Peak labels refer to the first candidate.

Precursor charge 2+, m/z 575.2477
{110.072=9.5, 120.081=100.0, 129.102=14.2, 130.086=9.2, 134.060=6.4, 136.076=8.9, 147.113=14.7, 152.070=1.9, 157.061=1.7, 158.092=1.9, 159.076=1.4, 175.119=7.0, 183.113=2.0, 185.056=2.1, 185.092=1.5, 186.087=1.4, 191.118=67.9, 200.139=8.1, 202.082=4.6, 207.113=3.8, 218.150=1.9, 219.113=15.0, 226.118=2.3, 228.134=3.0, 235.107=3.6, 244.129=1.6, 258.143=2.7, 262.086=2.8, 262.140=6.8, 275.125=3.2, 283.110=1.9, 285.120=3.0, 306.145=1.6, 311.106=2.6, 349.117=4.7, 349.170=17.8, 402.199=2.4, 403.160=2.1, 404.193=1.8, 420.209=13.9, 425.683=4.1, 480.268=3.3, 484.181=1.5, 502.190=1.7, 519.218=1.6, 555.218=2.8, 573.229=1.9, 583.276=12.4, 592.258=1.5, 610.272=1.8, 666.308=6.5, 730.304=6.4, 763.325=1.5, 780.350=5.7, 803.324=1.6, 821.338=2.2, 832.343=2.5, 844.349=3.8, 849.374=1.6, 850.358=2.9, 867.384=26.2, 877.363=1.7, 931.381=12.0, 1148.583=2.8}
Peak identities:
ion	m/z
y1	147.11
y2	262.14
y3	349.17
y4	420.21
y5	583.28
y6	730.30
y7	844.35
y8	931.38
b2	219.11
b3	306.15
y1-H2O	129.10
y1-NH3	130.09
y2-H2O	244.13
y4-H2O	402.20
y6-CH4SO	666.31
y7-CH4SO	780.35
y8-CH4SO	867.38
b4-NH3	403.16
a2	191.12
internal AS	159.08
internal SN	202.08
internal FS-CO	207.11
internal FS	235.11
internal NM[Oxidation]	262.09
internal M[Oxidation]Y-CO	283.11
internal M[Oxidation]Y	311.11
internal SNM[Oxidation]	349.12
imm. F	120.08
imm. Y	136.08
Best hit: AFSNM[Oxidation]YASDK
How sure: confident
Molecular formula: C49H72N12O18S
Calculated mass: 1148.4808 Da
Explained intensity: 79%
Bonds covered: 8 of 9
Measured neutral mass: 1148.481 Da
Residues the ladder does not order: A1-F2

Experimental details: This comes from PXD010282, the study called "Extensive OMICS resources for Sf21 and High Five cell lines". The study covers Spodoptera frugiperda and Trichoplusia ni. Experimental condition: strain: Sf21; material: cells; extract: tryptic peptides, high pH reversed-phase prefractionated; method: MaxQuant Andromeda peak list, HCD FTMS. Protein cleavage by trypsin. These are deconvoluted peaks, so an ion of higher charge, the precursor included, can appear at its 1+ m/z.